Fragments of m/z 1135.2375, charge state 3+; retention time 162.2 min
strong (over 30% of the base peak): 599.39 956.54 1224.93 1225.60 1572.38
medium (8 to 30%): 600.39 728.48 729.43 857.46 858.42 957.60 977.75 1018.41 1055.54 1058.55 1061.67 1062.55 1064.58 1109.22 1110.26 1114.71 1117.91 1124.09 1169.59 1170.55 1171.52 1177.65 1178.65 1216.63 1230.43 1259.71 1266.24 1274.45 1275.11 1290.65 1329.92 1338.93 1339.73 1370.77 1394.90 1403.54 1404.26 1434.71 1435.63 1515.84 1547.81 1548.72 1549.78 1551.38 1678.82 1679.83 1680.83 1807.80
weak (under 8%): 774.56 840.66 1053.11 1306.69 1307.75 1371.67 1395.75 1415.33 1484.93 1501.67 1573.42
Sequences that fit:
1. (tmt)-AEELFNMLQEIMQNNSINVVEEPVVER (prob. 90%)
Elemental formula: C144[13C]4H240N37[15N]O49S2 | Monoisotopic mass: 3402.7002 Da | Matched intensity: 46% | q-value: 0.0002 | Observed mass: 3402.691 Da
Peak annotations: y5 at 599.39; y5 isotope at 600.39; y6 at 728.48; b11 2+ at 774.56; y7 at 857.46; y7 isotope at 858.42; y8 at 956.54; y8 isotope at 957.60; y9 at 1055.54; b16 2+ at 1061.67; b7 at 1064.58; b17-H2O 2+ at 1109.22; y10 at 1169.59; b8 at 1177.65; b19 2+ at 1224.93; b20 2+ at 1274.45; b21-H2O 2+ at 1329.92; b21 2+ at 1338.93; b22 2+ at 1403.54; b10 at 1434.71; b10 isotope at 1435.63; b24 2+ at 1501.67; b11 at 1547.81; b11 isotope at 1548.72; b12 at 1678.82

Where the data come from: Species of origin: Homo sapiens. Digestion: trypsin. Fragmentation was carried out by CID, with Orbitrap Fusion Lumos as the instrument. The fragment scans are low resolution (about ±0.5 m/z).